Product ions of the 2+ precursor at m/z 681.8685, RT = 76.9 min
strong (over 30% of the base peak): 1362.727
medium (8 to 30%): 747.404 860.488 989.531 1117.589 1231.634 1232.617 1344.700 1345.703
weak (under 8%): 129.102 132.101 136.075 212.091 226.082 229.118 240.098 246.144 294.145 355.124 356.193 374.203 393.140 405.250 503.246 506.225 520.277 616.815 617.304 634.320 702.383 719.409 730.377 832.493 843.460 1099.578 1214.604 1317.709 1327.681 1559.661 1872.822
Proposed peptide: KLYDNLLEQNL, probability 99%
Error: +2.5 ppm
Share of listed intensity explained: 78%
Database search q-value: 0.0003
Protein match: 26S proteasome non-ATPase regulatory subunit 11 (PSMD11, O00231)
Protein positions: 325-335
Species: Homo sapiens
Peak assignments:
  1362.727 parent
  1231.634 b10
  860.488 b7
  1117.589 b9
  989.531 b8
  747.404 b6
  246.144 y2
  1214.604 b10-17
  843.460 y7
  503.246 y4
  730.377 b6-17
  374.203 y3
  520.277 b4
  719.409 a6
  229.118 y2-17
  634.320 b5
  405.250 b3
  832.493 a7
  136.075 Imm-Y
  506.225 int LYDN
  1099.578 b9-18
  356.193 y3-18
  393.140 int YDN
  132.101 y1

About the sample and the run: The material is from Homo sapiens. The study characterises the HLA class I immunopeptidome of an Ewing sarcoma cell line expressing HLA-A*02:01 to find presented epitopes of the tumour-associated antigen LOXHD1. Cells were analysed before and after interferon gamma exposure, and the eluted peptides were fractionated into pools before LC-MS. Conditions of this sample: run type: fraction series; strain: SK-N-MC expressing HLA-A*02:01; material: cells; health: Ewing sarcoma; treatment: untreated; extract: HLA class I peptides (bb7.2 immunoprecipitation); fraction: 6. The peptides were not produced by a protease digestion step. Instrument: Orbitrap Fusion.